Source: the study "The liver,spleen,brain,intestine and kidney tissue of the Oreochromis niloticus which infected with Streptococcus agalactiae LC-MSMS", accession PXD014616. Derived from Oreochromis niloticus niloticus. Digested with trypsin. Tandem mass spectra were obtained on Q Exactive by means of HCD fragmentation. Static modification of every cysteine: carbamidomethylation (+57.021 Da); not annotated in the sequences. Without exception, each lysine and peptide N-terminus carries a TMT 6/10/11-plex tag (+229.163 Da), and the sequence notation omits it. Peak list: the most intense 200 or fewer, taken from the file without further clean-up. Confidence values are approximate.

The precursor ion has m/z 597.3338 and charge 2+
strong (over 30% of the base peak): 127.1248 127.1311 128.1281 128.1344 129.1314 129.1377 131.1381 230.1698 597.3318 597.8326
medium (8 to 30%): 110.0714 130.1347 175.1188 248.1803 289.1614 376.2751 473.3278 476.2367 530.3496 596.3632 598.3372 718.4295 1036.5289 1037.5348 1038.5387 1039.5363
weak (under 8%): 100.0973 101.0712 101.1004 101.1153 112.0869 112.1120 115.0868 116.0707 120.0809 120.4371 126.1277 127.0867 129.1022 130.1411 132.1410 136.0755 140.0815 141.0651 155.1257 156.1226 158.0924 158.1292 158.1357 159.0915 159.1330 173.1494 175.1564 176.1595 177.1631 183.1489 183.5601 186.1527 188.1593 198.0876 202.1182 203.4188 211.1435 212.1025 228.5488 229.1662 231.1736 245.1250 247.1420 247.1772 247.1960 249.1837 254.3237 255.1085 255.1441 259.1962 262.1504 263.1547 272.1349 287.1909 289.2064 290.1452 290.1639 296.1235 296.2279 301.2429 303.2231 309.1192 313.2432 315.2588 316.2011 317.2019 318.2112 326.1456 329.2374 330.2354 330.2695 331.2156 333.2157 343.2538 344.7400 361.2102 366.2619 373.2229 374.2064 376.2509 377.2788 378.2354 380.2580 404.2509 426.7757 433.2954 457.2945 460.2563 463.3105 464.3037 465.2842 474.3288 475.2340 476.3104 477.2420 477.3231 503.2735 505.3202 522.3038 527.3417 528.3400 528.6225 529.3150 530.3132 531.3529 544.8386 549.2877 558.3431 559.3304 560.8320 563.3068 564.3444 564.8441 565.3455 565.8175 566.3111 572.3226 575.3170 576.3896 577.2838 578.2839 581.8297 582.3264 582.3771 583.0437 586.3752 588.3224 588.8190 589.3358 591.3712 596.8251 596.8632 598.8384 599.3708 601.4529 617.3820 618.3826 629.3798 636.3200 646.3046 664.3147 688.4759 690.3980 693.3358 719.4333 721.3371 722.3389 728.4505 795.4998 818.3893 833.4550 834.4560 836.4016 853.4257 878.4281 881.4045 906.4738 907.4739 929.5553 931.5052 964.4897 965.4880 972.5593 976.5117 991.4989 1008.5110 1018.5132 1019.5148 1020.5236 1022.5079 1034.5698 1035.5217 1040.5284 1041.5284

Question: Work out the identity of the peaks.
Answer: 376.2751 [y(1)]; 473.3278 [y(2)]; 530.3496 [y(3)]; 617.3820 [y(4)]; 718.4295 [y(5)]; 833.4550 [y(6)]; 361.2102 [b(1)]; 476.2367 [b(2)]; 577.2838 [b(3)]; 664.3147 [b(4)]; 721.3371 [b(5)]; 818.3893 [b(6)]; 599.3708 [y(4)-H2O]; 646.3046 [b(4)-H2O]; 333.2157 [a(1)]; 549.2877 [a(3)]; 636.3200 [a(4)]; 588.3224 [precursor-H2O^2]; 597.3318 [precursor^2]; 230.1698 [whole tag]; 126.1277 [reporter ion]; 127.1248 [reporter ion]; 127.1311 [reporter ion]; 128.1281 [reporter ion]; 128.1344 [reporter ion]; 129.1314 [reporter ion]; 129.1377 [reporter ion]; 130.1347 [reporter ion]; 130.1411 [reporter ion]; 131.1381 [reporter ion]; 132.1410 [reporter ion iso1]; 231.1736 [whole tag iso1]; 377.2788 [y(1) iso1]; 474.3288 [y(2) iso1]; 477.2420 [b(2) iso1]; 531.3529 [y(3) iso1]; 578.2839 [b(3) iso1]; 588.8190 [precursor-H2O^2 iso1]; 597.8326 [precursor^2 iso1]; 598.3372 [precursor^2 iso2]; 598.8384 [precursor^2 iso3]; 618.3826 [y(4) iso1]; 719.4333 [y(5) iso1]; 722.3389 [b(5) iso1]; 834.4560 [y(6) iso1]

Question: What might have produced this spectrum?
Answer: MDTSGPK (0.99)

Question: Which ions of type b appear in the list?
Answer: b1, b2, b3, b4, b5 and b6.